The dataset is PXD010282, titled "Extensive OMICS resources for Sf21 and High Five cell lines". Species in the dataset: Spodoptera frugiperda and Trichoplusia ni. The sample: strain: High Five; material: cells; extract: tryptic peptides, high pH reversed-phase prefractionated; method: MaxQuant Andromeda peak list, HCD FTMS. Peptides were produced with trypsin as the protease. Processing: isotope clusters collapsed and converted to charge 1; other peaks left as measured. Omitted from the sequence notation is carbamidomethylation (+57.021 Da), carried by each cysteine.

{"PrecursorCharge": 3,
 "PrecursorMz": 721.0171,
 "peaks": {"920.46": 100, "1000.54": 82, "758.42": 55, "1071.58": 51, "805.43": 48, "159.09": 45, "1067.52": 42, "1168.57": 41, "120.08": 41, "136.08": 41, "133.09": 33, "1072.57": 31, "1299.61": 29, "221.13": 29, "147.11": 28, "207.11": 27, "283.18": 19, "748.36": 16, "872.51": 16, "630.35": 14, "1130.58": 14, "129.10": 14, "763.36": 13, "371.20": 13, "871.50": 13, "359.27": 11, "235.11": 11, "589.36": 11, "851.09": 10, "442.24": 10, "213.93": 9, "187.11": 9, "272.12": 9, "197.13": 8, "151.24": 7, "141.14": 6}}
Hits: {"YASAVGVDVMTFDSETELVK": "99%"}
Mass error: -0.1 ppm
Explained intensity: 51%
Ions assigned: 120.08 [imm. F], 129.10 [y1-H2O], 136.08 [imm. Y], 147.11 [y1], 207.11 [a2], 235.11 [b2], 272.12 [int(GVD)], 359.27 [y3], 589.36 [y5], 748.36 [y13-H2O^2], 763.36 [b8], 805.43 [y7], 920.46 [y8], 1067.52 [y9], 1168.57 [y10], 1299.61 [y11]